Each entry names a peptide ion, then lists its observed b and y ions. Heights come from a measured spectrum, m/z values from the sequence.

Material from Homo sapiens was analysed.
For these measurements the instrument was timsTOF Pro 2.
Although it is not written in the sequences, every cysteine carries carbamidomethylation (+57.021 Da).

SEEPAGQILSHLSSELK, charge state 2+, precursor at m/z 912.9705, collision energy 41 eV
260.197 58 y_2
389.239 100 y_3
514.214 36 b_5
563.304 78 y_5
571.236 72 b_6
676.388 80 y_6
699.294 63 b_7
812.378 78 b_8
813.446 93 y_7
900.479 51 y_8
1012.495 54 b_10
1013.563 36 y_9
1126.647 80 y_10
1262.638 63 b_12
1311.727 67 y_12
1349.670 30 b_13

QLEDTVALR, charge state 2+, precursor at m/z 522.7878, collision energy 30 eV
288.203 20 y_2
359.240 47 y_3
458.309 76 y_4
559.356 55 y_5
674.383 82 y_6
803.426 100 y_7
916.510 81 y_8

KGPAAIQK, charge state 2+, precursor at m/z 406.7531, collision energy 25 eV
388.255 25 y_3
425.251 22 b_5
459.293 24 y_4
530.330 22 y_5
538.335 17 b_6
627.382 45 y_6
666.393 16 b_7
684.404 100 y_7

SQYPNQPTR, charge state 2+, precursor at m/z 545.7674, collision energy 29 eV
216.098 14 b_2
276.167 9 y_2
373.219 14 y_3
379.161 8 b_3
476.214 5 b_4
501.278 5 y_4
590.257 3 b_5
615.321 15 y_5
712.374 100 y_6
718.315 3 b_6
815.368 2 b_7
875.437 50 y_7
916.416 1 b_8
1003.496 5 y_8

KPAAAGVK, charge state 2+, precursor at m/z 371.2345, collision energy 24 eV
374.240 26 y_4
445.277 25 y_5
496.288 51 b_6
516.314 37 y_6
595.356 13 b_7
613.367 100 y_7

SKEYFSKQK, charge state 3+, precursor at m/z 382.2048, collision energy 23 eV
216.134 66 b_2
345.177 39 b_3
400.719 100 y_6²⁺
435.721 89 b_7²⁺
465.240 45 y_7²⁺
490.298 76 y_4
508.240 61 b_4
529.287 78 y_8²⁺
637.367 97 y_5
655.309 38 b_5
800.430 59 y_6
870.436 19 b_7

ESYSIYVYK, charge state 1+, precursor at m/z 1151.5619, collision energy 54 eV
310.176 100 y_2
380.145 38 b_3
409.245 71 y_3
467.177 63 b_4
572.308 72 y_4
580.261 39 b_5
685.392 94 y_5
743.325 69 b_6
772.424 28 y_6
842.393 74 b_7
935.487 48 y_7
1005.456 33 b_8

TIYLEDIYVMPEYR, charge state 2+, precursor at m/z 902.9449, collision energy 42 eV
215.139 59 b_2
378.202 60 b_3
491.286 48 b_4
564.278 38 y_4
620.329 34 b_5
695.318 100 y_5
735.356 38 b_6
794.387 38 y_6
848.440 26 b_7
957.450 30 y_7
1011.503 27 b_8
1070.534 8 y_8
1185.561 32 y_9
1241.612 50 b_10
1314.604 7 y_10
1427.688 9 y_11